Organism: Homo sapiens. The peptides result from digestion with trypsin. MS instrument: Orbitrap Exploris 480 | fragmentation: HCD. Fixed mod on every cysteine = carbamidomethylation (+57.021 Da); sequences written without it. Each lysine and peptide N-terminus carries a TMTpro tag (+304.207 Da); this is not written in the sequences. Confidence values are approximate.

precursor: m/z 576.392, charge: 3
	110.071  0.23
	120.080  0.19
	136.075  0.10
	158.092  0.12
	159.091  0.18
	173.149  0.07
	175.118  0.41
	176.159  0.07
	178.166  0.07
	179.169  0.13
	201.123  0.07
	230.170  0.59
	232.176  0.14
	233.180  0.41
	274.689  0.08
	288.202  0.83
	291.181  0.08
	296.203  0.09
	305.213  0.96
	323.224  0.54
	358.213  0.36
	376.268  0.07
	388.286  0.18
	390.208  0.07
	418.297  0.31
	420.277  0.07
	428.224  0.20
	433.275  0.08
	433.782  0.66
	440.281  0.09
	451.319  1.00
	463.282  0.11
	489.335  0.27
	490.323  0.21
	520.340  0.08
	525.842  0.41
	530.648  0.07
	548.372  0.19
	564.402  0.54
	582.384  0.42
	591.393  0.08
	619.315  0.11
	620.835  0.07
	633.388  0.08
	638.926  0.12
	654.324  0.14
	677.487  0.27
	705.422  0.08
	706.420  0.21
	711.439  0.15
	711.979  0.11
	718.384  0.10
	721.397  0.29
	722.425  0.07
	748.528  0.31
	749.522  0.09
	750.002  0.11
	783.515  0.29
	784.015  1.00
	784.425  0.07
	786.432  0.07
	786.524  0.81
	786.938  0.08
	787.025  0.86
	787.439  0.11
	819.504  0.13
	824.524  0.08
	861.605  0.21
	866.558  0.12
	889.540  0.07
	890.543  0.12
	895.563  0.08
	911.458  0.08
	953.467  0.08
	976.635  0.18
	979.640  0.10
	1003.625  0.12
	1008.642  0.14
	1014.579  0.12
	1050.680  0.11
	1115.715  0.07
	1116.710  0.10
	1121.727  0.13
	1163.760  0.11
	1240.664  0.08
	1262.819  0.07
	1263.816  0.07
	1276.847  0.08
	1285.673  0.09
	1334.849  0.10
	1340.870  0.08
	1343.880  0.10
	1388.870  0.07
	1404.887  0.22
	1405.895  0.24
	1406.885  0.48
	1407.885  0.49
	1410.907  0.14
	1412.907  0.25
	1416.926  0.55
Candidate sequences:
1. EKIALLK (0.45)
2. EKLALLK (0.45)
These differ only by I and L, which have the same mass.
Observed mass: 1726.154 Da
Peak identities, assuming the first: 451.319 y1+ | 564.402 y2+ | 677.487 y3+ | 748.528 y4+ | 861.605 y5+ | 866.558 b2+ | 433.782 b2++ | 979.640 b3+ | 490.323 b3++ | 1050.680 b4+ | 525.842 b4++ | 1163.760 b5+ | 582.384 b5++ | 1276.847 b6+ | 638.926 b6++ | 305.213 intact tag